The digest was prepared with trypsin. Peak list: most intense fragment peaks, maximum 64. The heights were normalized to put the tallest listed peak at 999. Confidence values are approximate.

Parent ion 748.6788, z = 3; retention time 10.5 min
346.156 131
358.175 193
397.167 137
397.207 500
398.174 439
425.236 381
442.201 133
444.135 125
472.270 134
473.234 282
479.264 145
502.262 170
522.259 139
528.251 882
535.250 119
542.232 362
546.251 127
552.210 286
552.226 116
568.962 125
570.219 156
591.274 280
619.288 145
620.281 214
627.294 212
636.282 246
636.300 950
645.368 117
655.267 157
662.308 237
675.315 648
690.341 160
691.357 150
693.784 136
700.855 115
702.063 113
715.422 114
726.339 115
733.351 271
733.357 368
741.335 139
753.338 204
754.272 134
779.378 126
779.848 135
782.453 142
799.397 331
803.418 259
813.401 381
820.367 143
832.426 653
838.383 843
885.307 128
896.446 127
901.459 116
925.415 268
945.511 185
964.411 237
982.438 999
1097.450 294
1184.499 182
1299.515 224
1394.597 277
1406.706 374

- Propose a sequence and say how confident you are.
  {"YKNTEPVLDSDGSYFMYSK": 0.99}

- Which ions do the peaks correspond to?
  982.438 (y8), 636.300 (b5), 528.251 (y4), 838.383 (y6), 832.426 (b7), 675.315 (y5), 397.207 (y3), 398.174 (int(SYF)), 1097.450 (y9), 473.234 (int(KNTE)), 1394.597 (y12-H2O), 733.351 (b6), 925.415 (y7), 964.411 (y8-H2O), 1299.515 (y11), 358.175 (b6-H2O++), 945.511 (b8), 1184.499 (y10), 820.367 (y6-H2O), 522.259 (b9-NH3++)